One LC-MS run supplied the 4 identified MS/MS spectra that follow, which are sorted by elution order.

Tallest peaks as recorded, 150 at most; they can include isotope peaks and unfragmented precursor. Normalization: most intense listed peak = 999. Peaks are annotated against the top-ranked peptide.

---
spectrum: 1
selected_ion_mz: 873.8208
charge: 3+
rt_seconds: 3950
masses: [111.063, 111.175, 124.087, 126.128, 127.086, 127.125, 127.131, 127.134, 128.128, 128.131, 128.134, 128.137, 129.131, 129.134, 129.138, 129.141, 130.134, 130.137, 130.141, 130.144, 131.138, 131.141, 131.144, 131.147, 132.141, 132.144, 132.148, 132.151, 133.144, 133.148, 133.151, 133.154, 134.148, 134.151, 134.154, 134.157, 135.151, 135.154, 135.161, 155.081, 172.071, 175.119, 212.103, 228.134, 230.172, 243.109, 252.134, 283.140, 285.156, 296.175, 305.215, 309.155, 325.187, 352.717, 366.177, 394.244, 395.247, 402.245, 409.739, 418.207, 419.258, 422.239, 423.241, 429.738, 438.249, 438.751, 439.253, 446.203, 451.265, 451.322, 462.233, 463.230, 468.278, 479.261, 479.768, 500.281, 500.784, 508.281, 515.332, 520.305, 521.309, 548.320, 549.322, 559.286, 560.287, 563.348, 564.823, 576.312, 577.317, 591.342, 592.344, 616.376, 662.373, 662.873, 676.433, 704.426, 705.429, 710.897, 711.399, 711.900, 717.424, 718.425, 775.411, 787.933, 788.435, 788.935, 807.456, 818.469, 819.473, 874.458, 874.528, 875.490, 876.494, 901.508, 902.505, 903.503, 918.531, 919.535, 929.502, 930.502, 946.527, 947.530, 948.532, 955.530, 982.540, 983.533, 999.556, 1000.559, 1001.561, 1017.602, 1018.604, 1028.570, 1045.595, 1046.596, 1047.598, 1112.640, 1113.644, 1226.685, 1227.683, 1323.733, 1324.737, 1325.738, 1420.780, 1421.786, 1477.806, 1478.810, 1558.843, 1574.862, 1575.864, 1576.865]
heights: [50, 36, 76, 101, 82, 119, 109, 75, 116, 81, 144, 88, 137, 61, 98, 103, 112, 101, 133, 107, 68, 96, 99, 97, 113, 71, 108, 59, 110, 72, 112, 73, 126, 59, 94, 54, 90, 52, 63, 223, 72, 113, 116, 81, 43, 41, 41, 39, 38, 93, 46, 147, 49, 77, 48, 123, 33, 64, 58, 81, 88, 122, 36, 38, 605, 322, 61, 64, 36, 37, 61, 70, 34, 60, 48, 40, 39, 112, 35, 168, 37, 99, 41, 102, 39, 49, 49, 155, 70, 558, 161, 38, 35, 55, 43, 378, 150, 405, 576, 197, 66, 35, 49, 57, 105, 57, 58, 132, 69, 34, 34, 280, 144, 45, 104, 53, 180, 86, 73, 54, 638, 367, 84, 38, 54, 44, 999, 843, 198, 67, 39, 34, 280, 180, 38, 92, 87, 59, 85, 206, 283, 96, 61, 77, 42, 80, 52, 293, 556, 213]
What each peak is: [(126.13, "reporter ion"), (127.09, "int. PG-CO"), (127.13, "reporter ion"), (127.13, "reporter ion"), (127.13, "reporter ion"), (128.13, "reporter ion"), (128.13, "reporter ion"), (128.13, "reporter ion"), (128.14, "reporter ion"), (129.13, "reporter ion"), (129.13, "reporter ion"), (129.14, "reporter ion"), (129.14, "reporter ion"), (130.13, "reporter ion"), (130.14, "reporter ion"), (130.14, "reporter ion"), (130.14, "reporter ion"), (131.14, "reporter ion"), (131.14, "reporter ion"), (131.14, "reporter ion"), (131.15, "reporter ion"), (132.14, "reporter ion"), (132.14, "reporter ion"), (132.15, "reporter ion"), (132.15, "reporter ion"), (133.14, "reporter ion"), (133.15, "reporter ion"), (133.15, "reporter ion"), (133.15, "reporter ion"), (134.15, "reporter ion"), (134.15, "reporter ion"), (134.15, "reporter ion"), (134.16, "reporter ion"), (135.15, "reporter ion"), (135.15, "reporter ion"), (135.16, "reporter ion"), (155.08, "int. PG"), (172.07, "int. NG"), (175.12, "y1"), (212.10, "int. PN"), (228.13, "int. LN"), (243.11, "int. NGA"), (252.13, "int. PGP"), (283.14, "int. PGQ"), (285.16, "int. LNG"), (305.22, "intact tag"), (309.16, "int. PPN"), (325.19, "int. PNL"), (366.18, "int. GPPN"), (402.25, "y3"), (419.26, "b1"), (422.24, "int. PPNL"), (423.24, "int. PPNL+i"), (463.23, "int. PGPPN"), (479.26, "int. PNLPG"), (500.28, "y9^2"), (500.78, "y9^2+i"), (515.33, "y4"), (520.31, "b2"), (521.31, "b2+i"), (563.35, "a3"), (576.31, "int. PGPPNL"), (577.32, "int. PGPPNL+i"), (591.34, "b3"), (592.34, "b3+i"), (616.38, "y5"), (662.37, "y12^2"), (662.87, "y12^2+i"), (676.43, "a4"), (704.43, "b4"), (705.43, "b4+i"), (710.90, "y13^2"), (711.40, "y13^2+i"), (711.90, "y13^2+2i"), (717.42, "y6"), (718.43, "y6+i"), (787.93, "y15^2"), (788.44, "y15^2+i"), (788.94, "y15^2+2i"), (818.47, "b5"), (819.47, "b5+i"), (875.49, "b6"), (876.49, "b6+i"), (902.51, "y8"), (903.50, "y8+i"), (918.53, "a7"), (919.54, "a7+i"), (929.50, "b7-NH3"), (930.50, "b7-NH3+i"), (946.53, "b7"), (947.53, "b7+i"), (948.53, "b7+2i"), (999.56, "y9"), (1000.56, "y9+i"), (1001.56, "y9+2i"), (1017.60, "a8"), (1018.60, "a8+i"), (1028.57, "b8-NH3"), (1045.60, "b8"), (1046.60, "b8+i"), (1047.60, "b8+2i"), (1112.64, "y10"), (1113.64, "y10+i"), (1226.69, "y11"), (1227.68, "y11+i"), (1323.73, "y12"), (1324.74, "y12+i"), (1325.74, "y12+2i"), (1420.78, "y13"), (1421.79, "y13+i"), (1477.81, "y14"), (1574.86, "y15"), (1575.86, "y15+i"), (1576.87, "y15+2i")]
Suggested sequence: (tmtpro)-NTALNGAVPGPPNLPGQTTIQVR, probability 99%
Mass error: -2.3 ppm
Bond coverage: 20 of 22
Source protein: RNA-binding protein MEX3B (MEX3B, Q6ZN04)
Species: Homo sapiens

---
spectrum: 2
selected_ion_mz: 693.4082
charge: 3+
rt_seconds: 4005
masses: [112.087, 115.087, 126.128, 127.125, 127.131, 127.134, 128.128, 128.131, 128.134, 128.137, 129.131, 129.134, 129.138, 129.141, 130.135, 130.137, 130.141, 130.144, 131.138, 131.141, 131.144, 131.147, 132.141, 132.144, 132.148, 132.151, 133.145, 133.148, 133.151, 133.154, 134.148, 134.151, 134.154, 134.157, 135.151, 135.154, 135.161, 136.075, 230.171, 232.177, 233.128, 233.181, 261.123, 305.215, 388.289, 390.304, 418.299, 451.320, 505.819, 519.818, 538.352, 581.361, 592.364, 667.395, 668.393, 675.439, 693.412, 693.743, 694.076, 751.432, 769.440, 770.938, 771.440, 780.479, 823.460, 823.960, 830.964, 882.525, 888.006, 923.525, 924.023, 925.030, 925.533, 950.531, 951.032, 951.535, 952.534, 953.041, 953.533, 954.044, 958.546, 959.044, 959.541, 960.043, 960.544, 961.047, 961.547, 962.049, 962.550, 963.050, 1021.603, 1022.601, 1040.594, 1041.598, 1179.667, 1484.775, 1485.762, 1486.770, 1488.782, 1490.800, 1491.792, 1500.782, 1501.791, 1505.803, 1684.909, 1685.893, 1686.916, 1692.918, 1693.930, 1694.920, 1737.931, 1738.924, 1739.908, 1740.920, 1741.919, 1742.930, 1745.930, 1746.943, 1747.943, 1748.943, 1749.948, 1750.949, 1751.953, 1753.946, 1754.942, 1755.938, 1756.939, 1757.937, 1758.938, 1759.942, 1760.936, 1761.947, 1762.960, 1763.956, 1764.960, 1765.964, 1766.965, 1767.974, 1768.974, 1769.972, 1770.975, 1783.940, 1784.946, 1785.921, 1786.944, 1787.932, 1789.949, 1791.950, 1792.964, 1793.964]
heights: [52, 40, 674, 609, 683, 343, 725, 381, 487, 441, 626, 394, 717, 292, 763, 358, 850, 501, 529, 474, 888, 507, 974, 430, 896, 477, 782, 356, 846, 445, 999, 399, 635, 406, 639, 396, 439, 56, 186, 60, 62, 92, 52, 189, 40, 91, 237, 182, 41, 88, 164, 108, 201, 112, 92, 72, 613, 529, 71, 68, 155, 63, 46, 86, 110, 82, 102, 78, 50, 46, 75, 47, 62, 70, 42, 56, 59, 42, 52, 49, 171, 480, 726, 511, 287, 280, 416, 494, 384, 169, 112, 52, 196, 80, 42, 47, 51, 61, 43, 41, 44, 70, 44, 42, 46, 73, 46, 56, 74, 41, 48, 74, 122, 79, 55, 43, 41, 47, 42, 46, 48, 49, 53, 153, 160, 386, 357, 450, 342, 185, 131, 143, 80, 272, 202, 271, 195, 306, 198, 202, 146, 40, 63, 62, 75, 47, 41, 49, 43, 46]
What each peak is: [(112.09, "imm(R-NH3)"), (126.13, "reporter ion"), (127.13, "reporter ion"), (127.13, "reporter ion"), (127.13, "reporter ion"), (128.13, "reporter ion"), (128.13, "reporter ion"), (128.13, "reporter ion"), (128.14, "reporter ion"), (129.13, "reporter ion"), (129.13, "reporter ion"), (129.14, "reporter ion"), (129.14, "reporter ion"), (130.14, "reporter ion"), (130.14, "reporter ion"), (130.14, "reporter ion"), (130.14, "reporter ion"), (131.14, "reporter ion"), (131.14, "reporter ion"), (131.14, "reporter ion"), (131.15, "reporter ion"), (132.14, "reporter ion"), (132.14, "reporter ion"), (132.15, "reporter ion"), (132.15, "reporter ion"), (133.15, "reporter ion"), (133.15, "reporter ion"), (133.15, "reporter ion"), (133.15, "reporter ion"), (134.15, "reporter ion"), (134.15, "reporter ion"), (134.15, "reporter ion"), (134.16, "reporter ion"), (135.15, "reporter ion"), (135.15, "reporter ion"), (135.16, "reporter ion"), (136.08, "imm(Y)"), (305.22, "intact tag"), (390.30, "a1"), (418.30, "b1"), (451.32, "y1"), (519.82, "b6^2"), (538.35, "y2"), (581.36, "b2"), (667.40, "y3"), (668.39, "y3+i"), (693.41, "precursor^3"), (693.74, "precursor^3+i"), (694.08, "precursor^3+2i"), (751.43, "b4-H2O"), (769.44, "b4"), (770.94, "b10^2"), (771.44, "b10^2+i"), (780.48, "y4"), (830.96, "y11^2"), (882.53, "b5"), (925.53, "y5-H2O"), (1021.60, "b6-NH3"), (1022.60, "b6-NH3+i"), (1040.59, "y6"), (1041.60, "y6+i"), (1179.67, "y7-NH3")]
Suggested sequence: (tmtpro)-LYSTIRPYLESK(tmtpro), probability 99%
Mass error: -2.0 ppm
Bond coverage: 9 of 11
Source protein: RRP12-like protein (RRP12, Q5JTH9)
Species: Homo sapiens

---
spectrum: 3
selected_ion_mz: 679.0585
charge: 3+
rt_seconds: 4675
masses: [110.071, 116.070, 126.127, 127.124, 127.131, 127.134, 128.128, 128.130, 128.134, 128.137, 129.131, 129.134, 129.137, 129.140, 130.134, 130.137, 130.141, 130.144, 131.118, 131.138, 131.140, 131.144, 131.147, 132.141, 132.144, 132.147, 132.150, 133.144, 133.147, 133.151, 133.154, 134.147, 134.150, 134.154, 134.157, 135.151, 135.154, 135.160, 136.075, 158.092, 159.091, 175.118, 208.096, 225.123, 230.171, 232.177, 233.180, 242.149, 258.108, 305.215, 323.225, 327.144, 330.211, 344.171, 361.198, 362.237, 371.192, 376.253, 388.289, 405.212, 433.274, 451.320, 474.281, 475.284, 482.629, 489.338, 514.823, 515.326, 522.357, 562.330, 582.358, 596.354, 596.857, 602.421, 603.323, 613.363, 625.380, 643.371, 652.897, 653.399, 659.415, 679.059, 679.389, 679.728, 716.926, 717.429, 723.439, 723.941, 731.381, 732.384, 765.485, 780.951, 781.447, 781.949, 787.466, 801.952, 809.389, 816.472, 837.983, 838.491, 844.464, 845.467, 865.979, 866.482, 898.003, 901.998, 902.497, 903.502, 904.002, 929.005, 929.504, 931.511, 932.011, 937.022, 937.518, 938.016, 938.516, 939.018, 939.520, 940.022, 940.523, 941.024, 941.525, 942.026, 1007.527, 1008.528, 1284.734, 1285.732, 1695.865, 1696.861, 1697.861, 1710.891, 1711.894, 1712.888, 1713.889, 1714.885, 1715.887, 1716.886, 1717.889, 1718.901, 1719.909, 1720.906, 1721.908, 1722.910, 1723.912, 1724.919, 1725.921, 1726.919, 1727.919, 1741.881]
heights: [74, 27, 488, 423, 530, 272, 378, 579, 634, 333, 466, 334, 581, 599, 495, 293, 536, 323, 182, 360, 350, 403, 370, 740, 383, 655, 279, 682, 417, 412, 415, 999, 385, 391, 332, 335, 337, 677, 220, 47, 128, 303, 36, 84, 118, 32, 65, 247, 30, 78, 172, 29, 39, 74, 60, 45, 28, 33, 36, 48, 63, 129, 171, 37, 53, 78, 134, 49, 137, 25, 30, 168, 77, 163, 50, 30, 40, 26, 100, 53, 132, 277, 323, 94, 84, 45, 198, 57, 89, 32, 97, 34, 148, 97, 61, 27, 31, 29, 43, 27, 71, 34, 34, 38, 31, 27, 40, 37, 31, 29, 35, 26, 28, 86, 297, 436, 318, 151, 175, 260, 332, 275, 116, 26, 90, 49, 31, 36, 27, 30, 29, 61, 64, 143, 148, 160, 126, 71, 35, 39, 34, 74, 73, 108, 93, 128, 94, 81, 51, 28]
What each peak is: [(126.13, "reporter ion"), (127.12, "reporter ion"), (127.13, "reporter ion"), (127.13, "reporter ion"), (128.13, "reporter ion"), (128.13, "reporter ion"), (128.13, "reporter ion"), (128.14, "reporter ion"), (129.13, "reporter ion"), (129.13, "reporter ion"), (129.14, "reporter ion"), (129.14, "reporter ion"), (130.13, "reporter ion"), (130.14, "reporter ion"), (130.14, "reporter ion"), (130.14, "reporter ion"), (131.14, "reporter ion"), (131.14, "reporter ion"), (131.14, "reporter ion"), (131.15, "reporter ion"), (132.14, "reporter ion"), (132.14, "reporter ion"), (132.15, "reporter ion"), (132.15, "reporter ion"), (133.14, "reporter ion"), (133.15, "reporter ion"), (133.15, "reporter ion"), (133.15, "reporter ion"), (134.15, "reporter ion"), (134.15, "reporter ion"), (134.15, "reporter ion"), (134.16, "reporter ion"), (135.15, "reporter ion"), (135.15, "reporter ion"), (135.16, "reporter ion"), (136.08, "imm(Y)"), (158.09, "y1-NH3"), (159.09, "imm(W)"), (175.12, "y1"), (305.22, "intact tag"), (344.17, "y2-NH3"), (361.20, "y2"), (362.24, "b1"), (371.19, "int. IQE"), (405.21, "int. YIQ"), (433.27, "b2"), (474.28, "y3"), (475.28, "y3+i"), (514.82, "b4^2"), (515.33, "b4^2+i"), (596.35, "b5^2"), (596.86, "b5^2+i"), (603.32, "y4"), (652.90, "b6^2"), (653.40, "b6^2+i"), (679.06, "precursor^3"), (679.39, "precursor^3+i"), (679.73, "precursor^3+2i"), (716.93, "b7^2"), (717.43, "b7^2+i"), (731.38, "y5"), (732.38, "y5+i"), (781.45, "b8^2"), (781.95, "b8^2+i"), (801.95, "y9^2"), (837.98, "b9^2"), (838.49, "b9^2+i"), (844.46, "y6"), (845.47, "y6+i"), (1007.53, "y7"), (1008.53, "y7+i")]
Suggested sequence: (tmtpro)-GAYK(tmtpro)YIQELWR, probability 99%
Mass error: -0.5 ppm
Bond coverage: 9 of 10
Source protein: Large ribosomal subunit protein eL15 (RPL15, P61313)
Species: Homo sapiens

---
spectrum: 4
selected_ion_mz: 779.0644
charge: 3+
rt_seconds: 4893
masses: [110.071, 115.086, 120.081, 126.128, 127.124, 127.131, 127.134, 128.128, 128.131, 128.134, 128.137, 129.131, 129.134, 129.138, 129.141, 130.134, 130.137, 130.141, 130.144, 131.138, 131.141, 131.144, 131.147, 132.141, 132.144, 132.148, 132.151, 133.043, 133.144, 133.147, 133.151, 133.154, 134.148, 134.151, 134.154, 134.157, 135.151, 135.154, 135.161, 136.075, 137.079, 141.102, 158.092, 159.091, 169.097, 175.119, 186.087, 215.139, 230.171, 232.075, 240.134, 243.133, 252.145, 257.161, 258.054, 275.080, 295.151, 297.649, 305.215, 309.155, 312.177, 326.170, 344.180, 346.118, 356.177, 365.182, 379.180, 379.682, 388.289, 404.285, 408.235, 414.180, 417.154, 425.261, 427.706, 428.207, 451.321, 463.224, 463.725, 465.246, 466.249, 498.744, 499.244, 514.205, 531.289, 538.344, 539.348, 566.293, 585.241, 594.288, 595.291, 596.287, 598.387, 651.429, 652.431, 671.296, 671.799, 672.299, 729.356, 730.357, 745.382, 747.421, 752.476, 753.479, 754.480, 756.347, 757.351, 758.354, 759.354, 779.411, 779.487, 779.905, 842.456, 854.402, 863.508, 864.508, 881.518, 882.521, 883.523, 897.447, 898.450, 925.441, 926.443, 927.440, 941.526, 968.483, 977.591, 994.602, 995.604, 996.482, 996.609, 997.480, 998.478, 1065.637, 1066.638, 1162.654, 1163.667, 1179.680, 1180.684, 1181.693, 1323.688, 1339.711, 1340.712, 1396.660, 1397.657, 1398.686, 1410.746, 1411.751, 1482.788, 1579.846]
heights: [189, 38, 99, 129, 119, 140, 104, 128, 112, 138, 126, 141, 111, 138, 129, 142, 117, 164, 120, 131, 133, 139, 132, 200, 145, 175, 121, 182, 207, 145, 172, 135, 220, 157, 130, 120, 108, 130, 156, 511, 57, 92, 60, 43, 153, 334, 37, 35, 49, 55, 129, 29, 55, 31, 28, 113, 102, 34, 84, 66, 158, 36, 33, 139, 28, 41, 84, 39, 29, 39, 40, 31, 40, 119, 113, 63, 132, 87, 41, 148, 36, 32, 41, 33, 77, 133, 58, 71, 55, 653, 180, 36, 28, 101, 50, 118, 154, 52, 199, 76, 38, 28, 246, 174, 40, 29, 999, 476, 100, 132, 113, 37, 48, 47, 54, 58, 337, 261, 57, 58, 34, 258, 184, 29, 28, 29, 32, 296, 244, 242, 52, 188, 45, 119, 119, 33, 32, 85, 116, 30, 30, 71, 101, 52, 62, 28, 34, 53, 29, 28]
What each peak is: [(110.07, "imm(H)"), (126.13, "reporter ion"), (127.12, "reporter ion"), (127.13, "reporter ion"), (127.13, "reporter ion"), (128.13, "reporter ion"), (128.13, "reporter ion"), (128.13, "reporter ion"), (128.14, "reporter ion"), (129.13, "reporter ion"), (129.13, "reporter ion"), (129.14, "reporter ion"), (129.14, "reporter ion"), (130.13, "reporter ion"), (130.14, "reporter ion"), (130.14, "reporter ion"), (130.14, "reporter ion"), (131.14, "reporter ion"), (131.14, "reporter ion"), (131.14, "reporter ion"), (131.15, "reporter ion"), (132.14, "reporter ion"), (132.14, "reporter ion"), (132.15, "reporter ion"), (132.15, "reporter ion"), (133.04, "imm(C(cam))"), (133.14, "reporter ion"), (133.15, "reporter ion"), (133.15, "reporter ion"), (133.15, "reporter ion"), (134.15, "reporter ion"), (134.15, "reporter ion"), (134.15, "reporter ion"), (134.16, "reporter ion"), (135.15, "reporter ion"), (135.15, "reporter ion"), (135.16, "reporter ion"), (136.08, "imm(Y)"), (137.08, "imm(Y)+i"), (141.10, "int. PA-CO"), (158.09, "y1-NH3"), (169.10, "int. PA"), (175.12, "y1"), (186.09, "int. NA"), (215.14, "int. TL"), (232.08, "int. AC(cam)"), (240.13, "int. PAA"), (243.13, "int. LE"), (275.08, "int. C(cam)N"), (295.15, "y2-NH3"), (305.22, "intact tag"), (312.18, "y2"), (326.17, "int. LET-H2O"), (344.18, "int. LET"), (346.12, "int. AC(cam)N"), (408.24, "y3-NH3"), (417.15, "int. AAC(cam)N"), (425.26, "y3"), (465.25, "b1"), (466.25, "b1+i"), (514.21, "int. PAAC(cam)N"), (538.34, "y4"), (539.35, "y4+i"), (566.29, "a2"), (585.24, "int. PAAC(cam)NA"), (594.29, "b2"), (595.29, "b2+i"), (651.43, "y5"), (652.43, "y5+i"), (729.36, "a3"), (730.36, "a3+i"), (752.48, "y6"), (753.48, "y6+i"), (754.48, "y6+2i"), (757.35, "b3"), (758.35, "b3+i"), (759.35, "b3+2i"), (854.40, "b4"), (863.51, "y7-H2O"), (864.51, "y7-H2O+i"), (881.52, "y7"), (882.52, "y7+i"), (883.52, "y7+2i"), (897.45, "a5"), (898.45, "a5+i"), (925.44, "b5"), (926.44, "b5+i"), (927.44, "b5+2i"), (968.48, "a6"), (994.60, "y8"), (995.60, "y8+i"), (996.48, "b6"), (996.61, "y8+2i"), (997.48, "b6+i"), (998.48, "b6+2i"), (1065.64, "y9"), (1066.64, "y9+i"), (1162.65, "y10-NH3"), (1163.67, "y10-NH3+i"), (1179.68, "y10"), (1180.68, "y10+i"), (1181.69, "y10+2i"), (1339.71, "y11"), (1340.71, "y11+i"), (1410.75, "y12"), (1411.75, "y12+i")]
Suggested sequence: (tmtpro)-C(cam)EYPAAC(cam)NALETLLIHR, probability 99%
Mass error: -3.1 ppm
Bond coverage: 16 of 16
Source protein: Delta-1-pyrroline-5-carboxylate synthase (ALDH18A1, P54886)
Species: Homo sapiens

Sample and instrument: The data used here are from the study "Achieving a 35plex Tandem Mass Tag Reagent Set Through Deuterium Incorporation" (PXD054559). Sampled organism(s): Homo sapiens. Cell lysis in 8 M urea/EPPS, reduction (TCEP), alkylation (iodoacetamide), chloroform-methanol precipitation, Lys-C/trypsin digestion, TMTpro/TMTproD labelling with bridge channel, pooling, Sep-Pak desalting; Orbitrap Exploris 480 / Eclipse LC-MS/MS. Conditions of this sample: material: cells. Digestion enzyme: trypsin. Fragmentation used: HCD.